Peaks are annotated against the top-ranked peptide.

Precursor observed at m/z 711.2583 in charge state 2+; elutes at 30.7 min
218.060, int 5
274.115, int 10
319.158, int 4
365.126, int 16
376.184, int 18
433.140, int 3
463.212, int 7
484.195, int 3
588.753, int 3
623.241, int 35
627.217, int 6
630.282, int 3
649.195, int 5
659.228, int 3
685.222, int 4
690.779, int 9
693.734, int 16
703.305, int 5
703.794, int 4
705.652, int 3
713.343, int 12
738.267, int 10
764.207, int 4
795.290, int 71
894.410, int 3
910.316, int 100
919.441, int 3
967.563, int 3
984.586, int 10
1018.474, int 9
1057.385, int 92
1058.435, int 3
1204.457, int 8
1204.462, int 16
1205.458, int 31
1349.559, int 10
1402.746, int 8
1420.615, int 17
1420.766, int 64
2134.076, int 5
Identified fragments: 319.158 y3 +GDK | 376.184 y4 +G | 463.212 y5 +S | 623.241 y6 +C[Carbamidomethyl] | 738.267 y7 +D | 795.290 y8 +G | 910.316 y9 +D | 1057.385 y10 +F | 1204.457 y11 +F | 218.060 b2 +GC[Carbamidomethyl] | 365.126 b3 +F | 627.217 b5 +FD
Possible identities:
  GC[Carbamidomethyl]FFDGDC[Carbamidomethyl]SGGDK: 99%
Modifications: carbamidomethylation on C2 and carbamidomethylation on C8
Theoretical neutral mass: 1420.5024 Da
Mass error: -0.2 ppm
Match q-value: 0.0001
Observed mass: 1420.502 Da
Order not shown by the fragments: G1-C2, G11-K13

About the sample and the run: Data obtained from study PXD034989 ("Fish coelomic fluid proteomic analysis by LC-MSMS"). The digest was prepared with trypsin. Spectra from timsTOF Pro.